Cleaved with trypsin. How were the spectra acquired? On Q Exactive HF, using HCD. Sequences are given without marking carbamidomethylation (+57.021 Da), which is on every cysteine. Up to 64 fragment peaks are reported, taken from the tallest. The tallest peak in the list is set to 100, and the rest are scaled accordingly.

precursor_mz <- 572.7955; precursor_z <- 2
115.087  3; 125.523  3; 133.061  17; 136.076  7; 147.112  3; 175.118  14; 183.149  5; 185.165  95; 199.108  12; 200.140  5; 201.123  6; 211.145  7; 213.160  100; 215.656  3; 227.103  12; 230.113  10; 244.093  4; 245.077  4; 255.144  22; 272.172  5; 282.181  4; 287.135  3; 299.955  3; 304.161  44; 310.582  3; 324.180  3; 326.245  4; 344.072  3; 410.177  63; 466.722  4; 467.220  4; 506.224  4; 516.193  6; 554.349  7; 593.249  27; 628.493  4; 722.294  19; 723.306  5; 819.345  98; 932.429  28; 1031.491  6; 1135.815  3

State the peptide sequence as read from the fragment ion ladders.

The precursor at m/z 572.7955, charge 2+, has a neutral mass of 1143.576 Da.

For the y series, read from the C-terminus and start from water plus a proton (19.018):
y1 175.118: +156.100 = R
y2 304.161: +129.043 = E
y4 506.224: +202.063 = a gap, perhaps A + M, or D + S
y5 593.249: +87.025 = S
y6 722.294: +129.045 = E
y7 819.345: +97.051 = P
y8 932.429: +113.084 = L/I
y9 1031.491: +99.062 = V
Remainder from the last y ion to MH+: 113.09 = L/I

Here is the b series, read from the N-terminus and starting from a proton (1.007):
b2 213.160: +212.153 = a gap, perhaps L/I + V
b3 326.245: +113.085 = L/I

The steps fix LVLPES<gap 202.063>ER, where a mass stands for residues that they leave open. Mass does not tell L from I, so L stands for either.

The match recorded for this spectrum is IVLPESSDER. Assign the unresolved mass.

The gap of 202.063 is SD, calculated 202.059.
Peptide mass: 1143.577 Da (calculated).

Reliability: very strong, 99%
Identified fragments: y1 175.118; y2 304.161; y4 506.224; y5 593.249; y6 722.294; y7 819.345; y7^2 410.177; y8 932.429; y8^2 466.722; y9 1031.491; b2 213.160; b3 326.245; y2-NH3 287.135; a2 185.165; int. LP-CO 183.149; int. PE-CO 199.108; int. LP 211.145; int. PE 227.103; int. DE 245.077; int. PESSD 516.193; y8^2 iso1 467.220